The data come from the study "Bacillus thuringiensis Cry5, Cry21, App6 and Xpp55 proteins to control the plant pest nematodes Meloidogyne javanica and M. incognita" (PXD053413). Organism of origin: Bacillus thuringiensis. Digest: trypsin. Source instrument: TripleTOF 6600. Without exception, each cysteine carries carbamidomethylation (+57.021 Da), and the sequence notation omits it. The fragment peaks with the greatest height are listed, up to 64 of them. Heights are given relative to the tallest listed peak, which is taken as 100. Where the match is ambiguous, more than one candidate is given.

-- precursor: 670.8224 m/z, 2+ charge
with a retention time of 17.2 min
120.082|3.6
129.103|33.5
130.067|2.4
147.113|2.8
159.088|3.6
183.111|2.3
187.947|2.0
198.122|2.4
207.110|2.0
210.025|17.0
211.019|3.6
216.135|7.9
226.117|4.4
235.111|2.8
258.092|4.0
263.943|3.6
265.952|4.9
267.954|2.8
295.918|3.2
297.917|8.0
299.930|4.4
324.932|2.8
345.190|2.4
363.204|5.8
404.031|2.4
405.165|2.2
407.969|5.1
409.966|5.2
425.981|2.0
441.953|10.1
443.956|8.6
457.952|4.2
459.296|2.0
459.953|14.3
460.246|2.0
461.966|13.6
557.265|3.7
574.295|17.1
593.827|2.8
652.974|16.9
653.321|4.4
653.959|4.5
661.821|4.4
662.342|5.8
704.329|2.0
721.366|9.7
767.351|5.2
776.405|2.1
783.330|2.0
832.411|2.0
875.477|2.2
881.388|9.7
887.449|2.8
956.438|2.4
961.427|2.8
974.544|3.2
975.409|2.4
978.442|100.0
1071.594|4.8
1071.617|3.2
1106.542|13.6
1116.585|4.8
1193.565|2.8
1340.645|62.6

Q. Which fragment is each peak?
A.
  120.082 Imm-F
  207.110 a2
  235.111 b2
  345.190 b3-H2O
  363.204 b3
  557.265 y6-NH3
  574.295 y6
  661.821 precursor-H2O²⁺
  704.329 y7-NH3
  721.366 y7
  767.351 b6
  881.388 y8
  961.427 y9-NH3
  978.442 y9
  1106.542 y10
  1193.565 y11
  1340.645 precursor

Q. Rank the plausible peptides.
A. FSKPCFPSSAGR
Match confidence: 99%

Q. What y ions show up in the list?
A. y6, y7, y8, y9, y10 and y11.

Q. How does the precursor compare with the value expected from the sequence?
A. Referenced to the computed m/z of 670.8244, the error is -3.0 ppm.

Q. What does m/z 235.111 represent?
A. The signal at m/z 235.111 is annotated b2: the first 2 residues (FS), charge 1+.

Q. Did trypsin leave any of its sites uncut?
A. No.